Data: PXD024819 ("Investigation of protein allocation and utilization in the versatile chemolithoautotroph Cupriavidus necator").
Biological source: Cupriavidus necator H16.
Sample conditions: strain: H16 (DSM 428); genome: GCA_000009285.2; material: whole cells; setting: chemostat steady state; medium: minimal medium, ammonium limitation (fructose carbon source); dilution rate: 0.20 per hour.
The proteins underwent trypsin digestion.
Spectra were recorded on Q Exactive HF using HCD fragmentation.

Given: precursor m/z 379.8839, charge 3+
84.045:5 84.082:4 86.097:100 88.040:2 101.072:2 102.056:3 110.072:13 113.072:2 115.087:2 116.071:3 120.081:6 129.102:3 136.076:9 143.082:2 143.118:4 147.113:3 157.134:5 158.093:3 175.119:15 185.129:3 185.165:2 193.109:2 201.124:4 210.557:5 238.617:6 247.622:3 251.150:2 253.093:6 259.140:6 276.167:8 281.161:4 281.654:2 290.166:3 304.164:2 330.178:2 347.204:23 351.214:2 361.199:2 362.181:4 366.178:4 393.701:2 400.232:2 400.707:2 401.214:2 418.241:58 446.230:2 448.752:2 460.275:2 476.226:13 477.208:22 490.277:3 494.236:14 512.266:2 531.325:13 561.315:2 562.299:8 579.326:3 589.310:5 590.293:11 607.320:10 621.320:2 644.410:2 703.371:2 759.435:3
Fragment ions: {"175.119": "y1 +R", "276.167": "y2 +T", "347.204": "y3 +A", "418.241": "y4 +A", "531.325": "y5 +L", "644.410": "y6 +I", "759.435": "y7 +D", "448.752": "y8 2+ +H", "494.236": "b4", "247.622": "b4 2+", "607.320": "b5 +I", "304.164": "b5 2+", "158.093": "y1-NH3", "259.140": "y2-NH3", "330.178": "y3-NH3", "400.232": "y4-H2O", "401.214": "y4-NH3", "361.199": "b3-H2O", "362.181": "b3-NH3", "476.226": "b4-H2O", "477.208": "b4-NH3", "238.617": "b4-H2O 2+", "589.310": "b5-H2O", "590.293": "b5-NH3", "101.072": "a1", "351.214": "a3", "579.326": "a5", "115.087": "int. AA-CO", "143.082": "int. AA", "157.134": "int. LA-CO", "185.129": "int. LA", "251.150": "int. LH", "253.093": "int. HD", "366.178": "int. LHD", "84.045": "imm. Q-NH3", "86.097": "imm. L/I", "88.040": "imm. D", "110.072": "imm. H"}
Likeliest peptide: QLHDILAATR
Confidence: 99%
PTMs: none
Molecular formula: C49H84N16O15
Theoretical neutral mass: 1136.6302 Da
Bonds covered: 8 of 9
Protein: Phasin (phaP2, Q7WXD2)
Species: Cupriavidus necator